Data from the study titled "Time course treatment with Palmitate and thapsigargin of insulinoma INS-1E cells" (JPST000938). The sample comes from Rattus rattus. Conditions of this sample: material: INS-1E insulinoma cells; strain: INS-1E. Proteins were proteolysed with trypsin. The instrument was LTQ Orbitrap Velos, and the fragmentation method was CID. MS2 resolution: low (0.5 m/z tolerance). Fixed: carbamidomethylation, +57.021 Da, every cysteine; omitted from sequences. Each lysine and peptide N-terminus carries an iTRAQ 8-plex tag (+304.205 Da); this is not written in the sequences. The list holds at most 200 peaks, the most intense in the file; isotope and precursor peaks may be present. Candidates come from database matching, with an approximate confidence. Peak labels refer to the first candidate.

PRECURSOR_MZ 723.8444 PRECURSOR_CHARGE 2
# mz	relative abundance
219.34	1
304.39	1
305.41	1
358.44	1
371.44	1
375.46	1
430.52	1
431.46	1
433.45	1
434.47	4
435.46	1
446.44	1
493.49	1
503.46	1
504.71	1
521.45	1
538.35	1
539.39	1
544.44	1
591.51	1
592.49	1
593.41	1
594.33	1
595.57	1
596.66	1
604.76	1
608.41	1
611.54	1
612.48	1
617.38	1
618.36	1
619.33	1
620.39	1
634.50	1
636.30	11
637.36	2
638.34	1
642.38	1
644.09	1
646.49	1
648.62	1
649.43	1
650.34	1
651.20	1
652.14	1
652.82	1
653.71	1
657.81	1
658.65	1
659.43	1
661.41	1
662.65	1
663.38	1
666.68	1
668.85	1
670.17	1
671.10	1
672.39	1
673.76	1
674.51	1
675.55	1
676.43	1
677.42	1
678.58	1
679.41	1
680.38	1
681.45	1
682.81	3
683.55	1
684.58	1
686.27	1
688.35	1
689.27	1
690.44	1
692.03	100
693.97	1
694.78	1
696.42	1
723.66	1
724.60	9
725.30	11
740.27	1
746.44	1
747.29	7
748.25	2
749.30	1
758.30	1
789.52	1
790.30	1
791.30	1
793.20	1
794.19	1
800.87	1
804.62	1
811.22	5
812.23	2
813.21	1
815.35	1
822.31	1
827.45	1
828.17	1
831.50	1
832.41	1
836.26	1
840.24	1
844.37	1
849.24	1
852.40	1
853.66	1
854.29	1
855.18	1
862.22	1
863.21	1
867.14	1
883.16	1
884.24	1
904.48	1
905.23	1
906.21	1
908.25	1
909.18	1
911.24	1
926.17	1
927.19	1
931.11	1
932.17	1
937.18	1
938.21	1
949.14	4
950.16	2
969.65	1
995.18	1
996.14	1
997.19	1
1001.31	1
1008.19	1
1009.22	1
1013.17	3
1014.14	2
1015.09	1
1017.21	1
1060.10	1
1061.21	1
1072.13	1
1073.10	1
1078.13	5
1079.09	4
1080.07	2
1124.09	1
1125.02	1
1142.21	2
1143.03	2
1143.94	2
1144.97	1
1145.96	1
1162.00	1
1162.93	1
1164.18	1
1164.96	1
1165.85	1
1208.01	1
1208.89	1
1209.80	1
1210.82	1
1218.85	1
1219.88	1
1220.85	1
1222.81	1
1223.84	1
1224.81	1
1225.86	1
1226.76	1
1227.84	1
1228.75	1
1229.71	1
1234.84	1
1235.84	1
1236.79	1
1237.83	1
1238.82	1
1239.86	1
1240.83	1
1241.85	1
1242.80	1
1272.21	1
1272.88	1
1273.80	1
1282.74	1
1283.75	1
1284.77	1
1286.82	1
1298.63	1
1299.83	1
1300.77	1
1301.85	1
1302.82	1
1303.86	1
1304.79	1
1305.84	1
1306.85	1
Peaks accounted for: 811.22: y7, 434.47: b1, 636.30: b3, 435.46: b1 iso1, 637.36: b3 iso1, 812.23: y7 iso1
Ranking: {"ESDAM(ox)FAAER": "highly likely, 90%"}
PTMs: oxidation on M5
Elemental formula: C53[13C]7H95N16[15N]O22S
Matched intensity: 9%
Protein match: Hepatocyte growth factor-regulated tyrosine kinase substrate (Hgs, Q9JJ50)
Location: 147-156